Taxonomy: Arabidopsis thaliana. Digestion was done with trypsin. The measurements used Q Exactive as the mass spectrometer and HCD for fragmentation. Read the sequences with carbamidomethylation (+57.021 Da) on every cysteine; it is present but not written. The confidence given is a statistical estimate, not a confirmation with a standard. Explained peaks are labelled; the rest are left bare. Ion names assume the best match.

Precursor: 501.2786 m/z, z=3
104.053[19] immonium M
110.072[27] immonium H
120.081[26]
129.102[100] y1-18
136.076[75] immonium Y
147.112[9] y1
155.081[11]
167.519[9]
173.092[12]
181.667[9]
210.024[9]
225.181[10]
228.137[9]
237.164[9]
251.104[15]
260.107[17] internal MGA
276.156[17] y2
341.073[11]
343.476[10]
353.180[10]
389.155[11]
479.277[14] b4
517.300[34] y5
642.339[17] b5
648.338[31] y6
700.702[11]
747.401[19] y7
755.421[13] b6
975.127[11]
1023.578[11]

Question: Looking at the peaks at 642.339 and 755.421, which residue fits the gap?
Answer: Delta = 113.082; match: leucine or isoleucine (L/I) (residue mass 113.084).

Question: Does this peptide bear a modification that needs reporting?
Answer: None.

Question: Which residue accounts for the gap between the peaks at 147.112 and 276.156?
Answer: They sit 129.044 apart, and that matches glutamate (E) (residue mass 129.043).

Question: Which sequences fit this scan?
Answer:
  KNHVYLVMGAIEK | 99%

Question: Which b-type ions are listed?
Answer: b4, b5 and b6.